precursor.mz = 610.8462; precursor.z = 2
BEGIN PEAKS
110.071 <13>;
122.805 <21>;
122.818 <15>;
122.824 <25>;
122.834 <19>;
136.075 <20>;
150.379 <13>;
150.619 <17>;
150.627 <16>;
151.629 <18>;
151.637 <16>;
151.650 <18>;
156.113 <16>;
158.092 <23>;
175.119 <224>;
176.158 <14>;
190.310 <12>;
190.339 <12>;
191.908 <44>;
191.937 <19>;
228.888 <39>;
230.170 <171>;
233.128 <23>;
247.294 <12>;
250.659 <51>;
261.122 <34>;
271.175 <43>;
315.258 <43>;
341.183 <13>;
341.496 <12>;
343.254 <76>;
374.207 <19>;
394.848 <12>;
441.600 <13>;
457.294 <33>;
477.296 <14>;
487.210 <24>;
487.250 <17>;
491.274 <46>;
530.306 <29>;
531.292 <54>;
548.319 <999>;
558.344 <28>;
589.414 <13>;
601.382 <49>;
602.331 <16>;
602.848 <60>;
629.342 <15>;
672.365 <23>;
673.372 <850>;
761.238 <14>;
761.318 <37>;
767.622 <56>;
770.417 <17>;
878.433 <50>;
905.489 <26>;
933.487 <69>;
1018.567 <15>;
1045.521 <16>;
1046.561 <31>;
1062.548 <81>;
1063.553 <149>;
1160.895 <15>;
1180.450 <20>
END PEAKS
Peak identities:
ion	m/z
y1 +R	175.119
y4 +PYL	548.319
y7 +NTD	878.433
b1 +[+229.1629]-I	343.254
b2 +N	457.294
b3 +T	558.344
b4 +D	673.372
b5 +P	770.417
b6 +Y	933.487
b7 +L	1046.561
y1-NH3	158.092
y2-NH3	271.175
y4-H2O	530.306
y4-NH3	531.292
a1	315.258
a6	905.489
precursor-NH3²⁺	602.331
PY-CO internal	233.128
PY internal	261.122
PYL internal	374.207
immonium Y	136.075
tag ion	230.170
Candidate: [+229.1629]-INTDPYLR
Match confidence: 99%
Mods: a TMT 6/10/11-plex tag on the N-terminus
Calculated monoisotopic mass: 1219.6764 Da
Intensity explained: 72%
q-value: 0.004

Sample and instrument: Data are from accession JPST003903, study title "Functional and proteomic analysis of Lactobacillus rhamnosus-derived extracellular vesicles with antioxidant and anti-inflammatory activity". Organism(s): Lacticaseibacillus rhamnosus. Digestion protease: trypsin. Precursor fragmentation: HCD.